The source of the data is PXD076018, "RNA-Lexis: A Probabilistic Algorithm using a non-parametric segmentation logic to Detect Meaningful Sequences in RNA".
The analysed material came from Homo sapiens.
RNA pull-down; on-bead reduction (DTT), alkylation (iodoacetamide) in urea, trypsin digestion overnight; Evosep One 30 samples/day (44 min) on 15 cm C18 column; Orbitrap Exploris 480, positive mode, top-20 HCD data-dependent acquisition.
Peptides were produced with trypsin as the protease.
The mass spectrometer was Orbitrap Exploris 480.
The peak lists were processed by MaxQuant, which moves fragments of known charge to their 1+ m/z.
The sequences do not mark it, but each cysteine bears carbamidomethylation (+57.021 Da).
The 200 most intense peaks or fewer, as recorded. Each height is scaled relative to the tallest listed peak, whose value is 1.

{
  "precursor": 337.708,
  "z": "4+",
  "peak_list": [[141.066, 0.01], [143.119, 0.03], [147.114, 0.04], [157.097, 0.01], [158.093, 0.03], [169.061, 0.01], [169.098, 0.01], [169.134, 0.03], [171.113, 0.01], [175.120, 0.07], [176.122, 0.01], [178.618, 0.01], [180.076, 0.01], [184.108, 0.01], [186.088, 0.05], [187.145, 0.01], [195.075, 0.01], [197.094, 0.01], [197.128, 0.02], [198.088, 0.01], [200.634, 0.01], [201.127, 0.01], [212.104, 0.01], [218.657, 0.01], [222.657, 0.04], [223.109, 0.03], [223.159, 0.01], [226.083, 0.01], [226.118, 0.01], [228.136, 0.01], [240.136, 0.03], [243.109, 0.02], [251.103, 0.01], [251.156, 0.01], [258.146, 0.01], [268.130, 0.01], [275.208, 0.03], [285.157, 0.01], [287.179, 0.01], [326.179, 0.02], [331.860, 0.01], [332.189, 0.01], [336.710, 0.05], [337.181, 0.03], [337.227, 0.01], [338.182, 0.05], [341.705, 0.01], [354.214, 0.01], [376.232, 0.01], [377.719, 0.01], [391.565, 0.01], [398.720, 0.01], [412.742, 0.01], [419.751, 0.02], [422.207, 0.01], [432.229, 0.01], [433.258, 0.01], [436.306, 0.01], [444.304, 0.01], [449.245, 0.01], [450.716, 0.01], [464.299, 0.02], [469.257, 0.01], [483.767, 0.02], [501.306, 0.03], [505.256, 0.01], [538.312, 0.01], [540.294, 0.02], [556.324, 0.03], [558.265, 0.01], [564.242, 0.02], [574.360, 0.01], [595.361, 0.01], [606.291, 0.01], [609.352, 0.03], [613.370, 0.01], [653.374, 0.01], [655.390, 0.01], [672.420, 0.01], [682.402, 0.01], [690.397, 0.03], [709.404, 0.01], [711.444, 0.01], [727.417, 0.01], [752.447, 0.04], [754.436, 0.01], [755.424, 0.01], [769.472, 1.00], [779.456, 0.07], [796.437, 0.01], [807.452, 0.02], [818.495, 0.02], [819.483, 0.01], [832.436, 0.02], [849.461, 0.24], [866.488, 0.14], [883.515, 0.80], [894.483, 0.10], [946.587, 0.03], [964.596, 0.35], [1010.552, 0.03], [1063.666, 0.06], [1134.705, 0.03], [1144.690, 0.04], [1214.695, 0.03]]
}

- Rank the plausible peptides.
  1) VNAVPRPIPEKK - 0.99

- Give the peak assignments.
  y1 at 147.114, b2-NH3 at 197.094, y4++ at 251.156, b3-NH3 at 268.130, y2 at 275.208, b3 at 285.157, y4 at 501.306, y6 at 711.444, y8-H2O at 946.587, y8 at 964.596, y9 at 1063.666, y10 at 1134.705

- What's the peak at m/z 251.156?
  m/z 251.156 is y4++: the last 4 residues (PEKK), charge 2+.

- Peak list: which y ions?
  y1, y2, y4, y6, y8, y9 and y10.

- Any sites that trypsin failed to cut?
  1, on the C-terminal side of K11.